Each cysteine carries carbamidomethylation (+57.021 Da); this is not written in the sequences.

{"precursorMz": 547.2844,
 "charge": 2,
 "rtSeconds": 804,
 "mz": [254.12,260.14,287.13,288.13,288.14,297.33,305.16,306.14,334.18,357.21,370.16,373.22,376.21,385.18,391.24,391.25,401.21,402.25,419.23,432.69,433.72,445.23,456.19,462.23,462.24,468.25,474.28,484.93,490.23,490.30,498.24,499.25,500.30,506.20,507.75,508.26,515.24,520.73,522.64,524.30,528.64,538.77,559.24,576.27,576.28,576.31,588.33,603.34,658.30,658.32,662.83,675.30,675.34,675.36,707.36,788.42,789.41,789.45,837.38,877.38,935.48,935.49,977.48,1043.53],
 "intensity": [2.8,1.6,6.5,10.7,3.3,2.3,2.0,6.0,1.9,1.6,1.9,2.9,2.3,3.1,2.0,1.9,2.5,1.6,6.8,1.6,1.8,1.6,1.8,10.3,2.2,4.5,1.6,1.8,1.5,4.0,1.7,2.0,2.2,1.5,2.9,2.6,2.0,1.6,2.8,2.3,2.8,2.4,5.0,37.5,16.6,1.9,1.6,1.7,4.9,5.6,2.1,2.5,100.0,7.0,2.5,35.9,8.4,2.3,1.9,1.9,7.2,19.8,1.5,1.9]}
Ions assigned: 462.23 y_4 | 576.27 y_5 +N | 675.34 y_6 +V | 788.42 y_7 +I | 935.49 y_8 +F | 468.25 y_8++ | 306.14 b_3 +GTF | 419.23 b_4 +I | 287.13 y_2-NH3 | 559.24 y_5-NH3 | 658.32 y_6-NH3 | 288.13 b_3-H2O | 538.77 p-NH3++
Candidates, best first:
1. GTFIVNGTER (near certain)
PTMs: none
Theoretical neutral mass: 1092.5564 Da
Matched intensity: 64%
Species: Caulobacter vibrioides
Neutral mass: 1092.554 Da

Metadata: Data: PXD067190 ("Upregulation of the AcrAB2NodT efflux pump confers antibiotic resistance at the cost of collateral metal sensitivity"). The sample derives from Caulobacter vibrioides. The sample: material: whole cells (total protein fraction). The proteins had been digested by trypsin. Acquired on timsTOF Pro.